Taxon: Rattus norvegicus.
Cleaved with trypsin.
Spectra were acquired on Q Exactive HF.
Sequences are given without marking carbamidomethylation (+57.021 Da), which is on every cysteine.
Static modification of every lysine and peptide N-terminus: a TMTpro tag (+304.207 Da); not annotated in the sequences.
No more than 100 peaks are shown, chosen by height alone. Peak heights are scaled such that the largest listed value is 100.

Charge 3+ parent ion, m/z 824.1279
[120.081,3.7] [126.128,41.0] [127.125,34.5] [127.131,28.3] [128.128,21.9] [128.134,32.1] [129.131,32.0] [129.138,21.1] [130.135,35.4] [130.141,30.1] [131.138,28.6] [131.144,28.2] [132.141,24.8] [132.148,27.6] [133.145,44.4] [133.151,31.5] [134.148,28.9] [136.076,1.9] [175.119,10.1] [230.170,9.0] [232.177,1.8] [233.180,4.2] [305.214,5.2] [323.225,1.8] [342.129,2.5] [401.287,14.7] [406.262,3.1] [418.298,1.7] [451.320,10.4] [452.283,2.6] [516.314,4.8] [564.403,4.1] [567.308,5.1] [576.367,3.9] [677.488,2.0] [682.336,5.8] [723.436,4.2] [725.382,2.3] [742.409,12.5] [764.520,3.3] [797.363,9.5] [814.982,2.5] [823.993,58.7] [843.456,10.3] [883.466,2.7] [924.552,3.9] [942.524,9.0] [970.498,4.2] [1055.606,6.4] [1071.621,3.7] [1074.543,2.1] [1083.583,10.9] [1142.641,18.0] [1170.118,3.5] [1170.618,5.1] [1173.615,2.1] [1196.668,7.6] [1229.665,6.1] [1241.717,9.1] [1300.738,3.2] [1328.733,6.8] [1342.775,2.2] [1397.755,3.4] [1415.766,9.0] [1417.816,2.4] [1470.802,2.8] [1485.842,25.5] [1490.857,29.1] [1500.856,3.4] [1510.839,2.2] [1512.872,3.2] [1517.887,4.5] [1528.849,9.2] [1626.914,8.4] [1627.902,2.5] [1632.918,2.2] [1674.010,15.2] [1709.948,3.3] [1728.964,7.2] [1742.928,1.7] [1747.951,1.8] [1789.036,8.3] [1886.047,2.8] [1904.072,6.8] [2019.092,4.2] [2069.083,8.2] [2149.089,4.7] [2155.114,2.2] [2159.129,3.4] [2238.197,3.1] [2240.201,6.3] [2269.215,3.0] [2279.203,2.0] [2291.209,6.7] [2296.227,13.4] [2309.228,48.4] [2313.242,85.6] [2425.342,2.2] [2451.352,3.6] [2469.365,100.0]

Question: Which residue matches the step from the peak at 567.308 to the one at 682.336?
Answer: The peaks are 115.028 apart, matching aspartate (D) with residue mass 115.027.

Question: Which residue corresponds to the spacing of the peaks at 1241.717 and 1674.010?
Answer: Here the gap is 432.293, a match for lysine (K) with a TMTpro tag with its residue mass of 432.302.

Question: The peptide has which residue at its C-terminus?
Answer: Arginine (R)

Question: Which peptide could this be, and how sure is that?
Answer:
1. FDDDKVSIVTPEDILR, probability 0.99

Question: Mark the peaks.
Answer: {"120.081": "imm. F", "126.128": "tag reporter", "127.125": "tag reporter", "127.131": "tag reporter", "128.128": "tag reporter", "128.134": "tag reporter", "129.131": "tag reporter", "129.138": "tag reporter", "130.135": "tag reporter", "130.141": "tag reporter", "131.138": "tag reporter", "131.144": "tag reporter", "132.141": "tag reporter", "132.148": "tag reporter", "133.145": "tag reporter", "133.151": "tag reporter", "134.148": "tag reporter", "175.119": "y1", "305.214": "intact tag", "342.129": "int. PED", "401.287": "y3", "452.283": "b1", "516.314": "y4", "567.308": "b2", "682.336": "b3", "725.382": "y6-17", "742.409": "y6", "797.363": "b4", "843.456": "y7", "942.524": "y8", "1055.606": "y9", "1083.583": "b14-17^2+", "1142.641": "y10", "1229.665": "b5", "1241.717": "y11", "1300.738": "a6", "1328.733": "b6", "1397.755": "b7-18", "1415.766": "b7", "1500.856": "a8", "1510.839": "b8-18", "1528.849": "b8", "1674.010": "y12", "1728.964": "b10", "1789.036": "y13", "1886.047": "y14-18", "1904.072": "y14", "2019.092": "y15"}

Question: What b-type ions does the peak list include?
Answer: b1, b2, b3, b4, b5, b6, b7, b8 and b10.

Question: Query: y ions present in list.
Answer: y1, y3, y4, y6, y7, y8, y9, y10, y11, y12, y13, y14 and y15.